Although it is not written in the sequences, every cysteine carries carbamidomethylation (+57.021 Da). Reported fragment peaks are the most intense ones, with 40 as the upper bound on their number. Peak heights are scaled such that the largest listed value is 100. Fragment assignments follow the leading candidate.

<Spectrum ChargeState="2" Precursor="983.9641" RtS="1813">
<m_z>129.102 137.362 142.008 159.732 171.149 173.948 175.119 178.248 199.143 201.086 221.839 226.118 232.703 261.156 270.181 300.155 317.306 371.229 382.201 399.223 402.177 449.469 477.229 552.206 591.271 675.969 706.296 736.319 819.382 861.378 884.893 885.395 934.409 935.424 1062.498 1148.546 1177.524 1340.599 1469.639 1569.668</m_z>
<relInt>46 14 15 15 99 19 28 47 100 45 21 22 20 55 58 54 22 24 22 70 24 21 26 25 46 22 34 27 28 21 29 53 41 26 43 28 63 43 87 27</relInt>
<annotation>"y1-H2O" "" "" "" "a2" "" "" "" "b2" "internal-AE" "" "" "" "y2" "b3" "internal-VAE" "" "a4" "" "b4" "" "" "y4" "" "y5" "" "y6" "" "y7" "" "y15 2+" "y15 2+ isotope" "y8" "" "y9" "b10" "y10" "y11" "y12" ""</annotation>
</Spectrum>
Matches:
* VVAEVEYDKDLDNTDNK: 99%
PTMs: none
Elemental formula: C83H131N21O34
Theoretical neutral mass: 1965.9167 Da
Backbone bonds with an ion: 13 of 16
Order taken from the database: T14-D15, N16-K17

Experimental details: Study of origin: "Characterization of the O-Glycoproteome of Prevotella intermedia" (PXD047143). organism=Prevotella intermedia ATCC 25611 = DSM 20706. Sample details: strain: ATCC 25611. Proteolytic enzyme: trypsin. The measurements were made on Orbitrap Fusion Lumos.